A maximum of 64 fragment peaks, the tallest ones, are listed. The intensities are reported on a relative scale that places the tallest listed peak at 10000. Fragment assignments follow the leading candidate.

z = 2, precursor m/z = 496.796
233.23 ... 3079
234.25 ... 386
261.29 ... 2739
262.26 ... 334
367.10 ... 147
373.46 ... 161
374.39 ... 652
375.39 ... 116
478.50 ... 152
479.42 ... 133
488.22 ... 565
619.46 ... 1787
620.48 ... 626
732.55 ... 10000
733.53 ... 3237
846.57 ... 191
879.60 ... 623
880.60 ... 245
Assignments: y(3) = 373.46, y(5) = 619.46, y(6) = 732.55, y(7) = 879.60, b(2) = 261.29, b(3) = 374.39, b(7) = 846.57, a(2) = 233.23, b(3) iso1 = 375.39, y(7) iso1 = 880.60
Peptide call: LFLMDLLK [99%]
Monoisotopic mass: 991.5776 Da
Cleavages seen: 5 of 7
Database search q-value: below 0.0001
Precursor neutral mass: 991.577 Da

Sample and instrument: Species listed for the study: Bathymodiolus thermophilus and Bathymodiolus azoricus. Conditions of this sample: material: gill tissue. Cleavage enzyme: trypsin. Expect fragment mass errors of up to 0.5 m/z.